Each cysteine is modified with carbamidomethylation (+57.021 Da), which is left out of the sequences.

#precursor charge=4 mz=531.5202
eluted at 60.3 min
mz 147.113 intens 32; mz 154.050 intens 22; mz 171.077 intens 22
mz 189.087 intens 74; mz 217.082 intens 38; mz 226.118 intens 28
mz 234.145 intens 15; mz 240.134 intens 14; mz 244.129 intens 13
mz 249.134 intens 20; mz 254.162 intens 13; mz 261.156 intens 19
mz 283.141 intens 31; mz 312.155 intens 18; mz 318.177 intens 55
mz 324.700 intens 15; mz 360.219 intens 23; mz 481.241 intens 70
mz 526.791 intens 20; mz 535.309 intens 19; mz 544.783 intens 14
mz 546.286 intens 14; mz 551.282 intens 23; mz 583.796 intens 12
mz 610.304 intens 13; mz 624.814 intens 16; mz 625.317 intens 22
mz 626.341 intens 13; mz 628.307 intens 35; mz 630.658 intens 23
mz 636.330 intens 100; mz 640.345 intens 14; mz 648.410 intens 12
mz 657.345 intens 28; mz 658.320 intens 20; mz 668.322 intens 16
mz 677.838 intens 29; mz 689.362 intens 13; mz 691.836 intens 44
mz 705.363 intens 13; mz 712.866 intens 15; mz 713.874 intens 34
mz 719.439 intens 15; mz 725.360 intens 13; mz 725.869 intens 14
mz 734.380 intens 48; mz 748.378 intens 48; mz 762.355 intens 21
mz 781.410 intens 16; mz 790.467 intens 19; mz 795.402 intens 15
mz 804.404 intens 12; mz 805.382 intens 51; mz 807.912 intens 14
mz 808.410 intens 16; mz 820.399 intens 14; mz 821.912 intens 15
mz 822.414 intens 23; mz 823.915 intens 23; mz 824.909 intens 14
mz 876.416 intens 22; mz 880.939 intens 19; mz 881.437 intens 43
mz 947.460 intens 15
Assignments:
147.113	y1
189.087	a2
217.082	b2
244.129	y2-NH3
261.156	y2
318.177	y3
481.241	y4
544.783	b9^2
610.304	b10^2
624.814	y10^2
625.317	y10^2 isotope
628.307	y5
636.330	y15^3
691.836	b11^2
748.378	b12^2
762.355	b6
821.912	b13^2
822.414	b13^2 isotope
Shortlist: {"SEFRQNLGRMYLFYGNK": "90%"}
Calculated mass: 2122.0418 Da
Error: +4.6 ppm
Share of listed intensity explained: 41%
Bonds covered: 11 of 16
Measured neutral mass: 2122.052 Da
Order taken from the database: S1-E2, F3-N6, G8-R9
Another precursor seems to contribute: AHRAVLAAFSNYFK/3 at m/z 532.29, with b5 535.309, y5 658.320, b8 790.467, y8 947.460

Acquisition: The sample was sourced from Homo sapiens. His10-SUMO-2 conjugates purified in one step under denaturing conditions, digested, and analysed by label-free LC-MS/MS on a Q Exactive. Conditions of this sample: strain: U2OS; treatment: hydroxyurea; time: 2 h; extract: His10-SUMO-2 conjugate purification (denaturing). Protease for the digest: trypsin. Dissociation method: HCD.